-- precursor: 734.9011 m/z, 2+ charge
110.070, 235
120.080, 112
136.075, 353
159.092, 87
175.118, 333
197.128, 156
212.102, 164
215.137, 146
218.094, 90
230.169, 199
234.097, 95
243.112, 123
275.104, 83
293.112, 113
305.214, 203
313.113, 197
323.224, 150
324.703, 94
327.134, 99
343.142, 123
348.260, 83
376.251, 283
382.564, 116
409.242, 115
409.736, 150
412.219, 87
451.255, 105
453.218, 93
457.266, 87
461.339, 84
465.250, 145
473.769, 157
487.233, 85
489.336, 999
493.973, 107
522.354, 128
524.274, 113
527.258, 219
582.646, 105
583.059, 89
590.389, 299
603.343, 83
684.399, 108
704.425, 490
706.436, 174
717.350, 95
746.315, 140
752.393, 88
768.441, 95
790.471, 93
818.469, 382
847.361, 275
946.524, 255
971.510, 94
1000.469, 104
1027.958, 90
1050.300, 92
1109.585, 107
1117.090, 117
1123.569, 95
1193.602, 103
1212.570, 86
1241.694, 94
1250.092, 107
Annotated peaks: b1 = 376.25, b2 = 489.34, b4 = 704.43, b5 = 818.47, b6 = 946.52, b7 = 1109.59, a1 = 348.26, a2 = 461.34, a5 = 790.47, Y immonium = 136.08, tag ion = 305.21
Assignment: (tmtpro)-AITNNQYEIV (confidence 99%)
Modifications: a TMTpro tag on the N-terminus; Mass error: -1.2 ppm; Share of listed intensity explained: 33%; Bond coverage: 6 of 9; Protein: Tetraspanin-6 (TSPAN6, O43657); Protein positions: 236-245; Organism: Homo sapiens; Observed mass: 1467.788 Da; Stretches of unproven order: T3-N4, E8-V10

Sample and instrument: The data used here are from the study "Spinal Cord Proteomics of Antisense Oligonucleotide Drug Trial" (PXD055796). Organism: Homo sapiens. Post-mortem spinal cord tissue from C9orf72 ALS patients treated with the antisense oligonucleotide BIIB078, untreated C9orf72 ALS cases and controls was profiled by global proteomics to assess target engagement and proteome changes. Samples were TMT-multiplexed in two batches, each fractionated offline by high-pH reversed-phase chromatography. Conditions of this sample: run type: fraction series; material: spinal cord tissue; extract: high-pH reversed-phase peptide fraction; fraction: 62. Proteins were cut into peptides with trypsin. These are HCD spectra acquired on Orbitrap Astral.